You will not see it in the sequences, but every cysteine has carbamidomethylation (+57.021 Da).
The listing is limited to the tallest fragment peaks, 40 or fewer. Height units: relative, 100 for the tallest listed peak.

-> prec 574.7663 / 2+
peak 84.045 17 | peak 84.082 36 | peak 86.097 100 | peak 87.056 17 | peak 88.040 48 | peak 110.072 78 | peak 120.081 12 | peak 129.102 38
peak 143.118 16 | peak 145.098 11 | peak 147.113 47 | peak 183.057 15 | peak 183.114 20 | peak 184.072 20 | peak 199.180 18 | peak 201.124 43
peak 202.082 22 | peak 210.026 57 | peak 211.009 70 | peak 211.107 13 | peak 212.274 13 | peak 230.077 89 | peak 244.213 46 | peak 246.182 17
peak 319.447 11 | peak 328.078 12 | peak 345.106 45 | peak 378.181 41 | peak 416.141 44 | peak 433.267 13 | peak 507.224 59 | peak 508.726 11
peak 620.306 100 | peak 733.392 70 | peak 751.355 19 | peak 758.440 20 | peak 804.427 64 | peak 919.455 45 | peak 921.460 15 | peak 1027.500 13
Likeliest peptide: NDDALLECAK, 99%
Modifications: only the fixed ones
Monoisotopic mass: 1147.5179 Da
Precursor error: +0.1 ppm
Share of listed intensity explained: 65%
Observed mass: 1147.518 Da
Fragment assignments:
peak 84.045 17 <immonium E-H2O> | peak 84.082 36 <immonium K-NH3> | peak 86.097 100 <immonium L/I> | peak 87.056 17 <a1> | peak 88.040 48 <immonium D> | peak 110.072 78 <none> | peak 120.081 12 <none> | peak 129.102 38 <y1-H2O>
peak 143.118 16 <none> | peak 145.098 11 <none> | peak 147.113 47 <y1> | peak 183.057 15 <none> | peak 183.114 20 <none> | peak 184.072 20 <none> | peak 199.180 18 <none> | peak 201.124 43 <y2-NH3>
peak 202.082 22 <a2> | peak 210.026 57 <none> | peak 211.009 70 <none> | peak 211.107 13 <none> | peak 212.274 13 <none> | peak 230.077 89 <b2> | peak 244.213 46 <none> | peak 246.182 17 <none>
peak 319.447 11 <none> | peak 328.078 12 <b3-NH3> | peak 345.106 45 <b3> | peak 378.181 41 <y3> | peak 416.141 44 <b4> | peak 433.267 13 <none> | peak 507.224 59 <y4> | peak 508.726 11 <none>
peak 620.306 100 <y5> | peak 733.392 70 <y6> | peak 751.355 19 <none> | peak 758.440 20 <none> | peak 804.427 64 <y7> | peak 919.455 45 <y8> | peak 921.460 15 <none> | peak 1027.500 13 <none>

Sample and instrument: The sample: organism: Helicobacter pylori. The digesting enzyme was trypsin.